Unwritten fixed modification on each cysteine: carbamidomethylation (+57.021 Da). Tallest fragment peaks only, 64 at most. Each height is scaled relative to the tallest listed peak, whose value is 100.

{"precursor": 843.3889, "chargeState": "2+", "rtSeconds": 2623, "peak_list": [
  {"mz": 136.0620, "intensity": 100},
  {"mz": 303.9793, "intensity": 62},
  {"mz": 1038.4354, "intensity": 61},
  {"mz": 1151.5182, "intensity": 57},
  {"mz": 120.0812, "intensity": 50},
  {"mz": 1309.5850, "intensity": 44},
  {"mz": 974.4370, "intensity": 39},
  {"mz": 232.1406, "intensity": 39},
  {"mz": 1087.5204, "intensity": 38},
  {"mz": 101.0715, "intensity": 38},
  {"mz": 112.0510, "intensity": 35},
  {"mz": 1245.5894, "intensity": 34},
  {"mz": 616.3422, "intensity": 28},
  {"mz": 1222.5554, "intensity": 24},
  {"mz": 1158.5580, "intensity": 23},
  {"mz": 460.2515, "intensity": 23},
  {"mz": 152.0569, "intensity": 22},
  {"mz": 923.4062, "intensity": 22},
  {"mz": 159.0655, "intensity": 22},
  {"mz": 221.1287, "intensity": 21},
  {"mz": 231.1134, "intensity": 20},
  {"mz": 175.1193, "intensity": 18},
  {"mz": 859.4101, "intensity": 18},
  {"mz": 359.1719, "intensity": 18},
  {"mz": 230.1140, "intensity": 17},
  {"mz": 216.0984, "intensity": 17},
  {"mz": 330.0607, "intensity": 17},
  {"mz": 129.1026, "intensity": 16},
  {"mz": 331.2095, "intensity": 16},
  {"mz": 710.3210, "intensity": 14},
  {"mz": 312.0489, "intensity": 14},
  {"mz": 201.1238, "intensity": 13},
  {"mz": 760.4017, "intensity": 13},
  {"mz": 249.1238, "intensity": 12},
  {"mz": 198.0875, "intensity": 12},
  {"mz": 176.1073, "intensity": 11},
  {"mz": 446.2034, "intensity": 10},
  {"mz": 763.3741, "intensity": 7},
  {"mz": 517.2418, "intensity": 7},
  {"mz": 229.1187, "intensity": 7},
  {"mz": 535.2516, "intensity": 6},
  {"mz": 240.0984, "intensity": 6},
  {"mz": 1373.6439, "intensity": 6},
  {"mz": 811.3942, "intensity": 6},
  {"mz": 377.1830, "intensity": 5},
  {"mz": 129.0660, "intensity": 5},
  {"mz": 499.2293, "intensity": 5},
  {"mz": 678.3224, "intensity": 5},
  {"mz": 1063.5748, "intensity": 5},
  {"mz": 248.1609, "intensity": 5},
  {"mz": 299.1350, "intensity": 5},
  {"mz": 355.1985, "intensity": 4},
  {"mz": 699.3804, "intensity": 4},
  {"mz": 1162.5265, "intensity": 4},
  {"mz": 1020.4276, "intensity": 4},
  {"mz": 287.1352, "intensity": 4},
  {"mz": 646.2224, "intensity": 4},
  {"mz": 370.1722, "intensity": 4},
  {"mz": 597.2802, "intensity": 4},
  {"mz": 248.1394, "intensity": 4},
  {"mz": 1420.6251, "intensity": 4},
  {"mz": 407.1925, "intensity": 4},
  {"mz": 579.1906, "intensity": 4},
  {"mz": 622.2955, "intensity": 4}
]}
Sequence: FTQSALDCM(+15.99)GVEVGR
ID confidence: 0.99
Other contenders: none
Mass error: +5.0 ppm; Intensity explained: 65%; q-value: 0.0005; Protein match: Dynactin subunit 1 (Dctn1, O08788); Organism: Mus musculus; Neutral mass: 1684.763 Da
Assigned peaks:
1038.4354 → y9
1151.5182 → y10
120.0812 → F immonium
1309.5850 → y12
974.4370 → y9-CH4SO
232.1406 → y2
1087.5204 → y10-CH4SO
101.0715 → Q immonium
1245.5894 → y12-CH4SO
616.3422 → y6
1222.5554 → y11
1158.5580 → y11-CH4SO
460.2515 → y4
221.1287 → a2
231.1134 → b2-H2O
175.1193 → y1
859.4101 → y8-CH4SO
359.1719 → b3-H2O
230.1140 → int TQ
216.0984 → int QS
331.2095 → y3
710.3210 → y13-H2O^2
201.1238 → int LD-CO
249.1238 → b2
198.0875 → int QS-H2O
446.2034 → b4-H2O
517.2418 → b5-H2O
229.1187 → int LD
535.2516 → b5
1373.6439 → y13-CH4SO
377.1830 → b3
699.3804 → y7-CH4SO
1162.5265 → b11-CH4SO
1020.4276 → y9-H2O
287.1352 → int QSA
1420.6251 → y13-NH3

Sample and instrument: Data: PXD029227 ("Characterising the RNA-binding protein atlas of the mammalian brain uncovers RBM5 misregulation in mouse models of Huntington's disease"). Sample source (organism): Mus musculus. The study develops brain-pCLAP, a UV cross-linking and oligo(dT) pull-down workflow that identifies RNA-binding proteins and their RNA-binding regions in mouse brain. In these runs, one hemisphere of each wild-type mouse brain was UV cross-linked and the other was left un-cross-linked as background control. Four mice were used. Recorded for this sample: material: brain hemisphere dissociated cells; genotype: wild type (R6/2 littermate); treatment: UV cross-linked (254 nm); extract: oligo(dT) pull-down of RNA-bound peptides; method: Q Exactive HF, C18 nanoLC, DDA. The peptides result from digestion with trypsin. Ion dissociation was performed by HCD.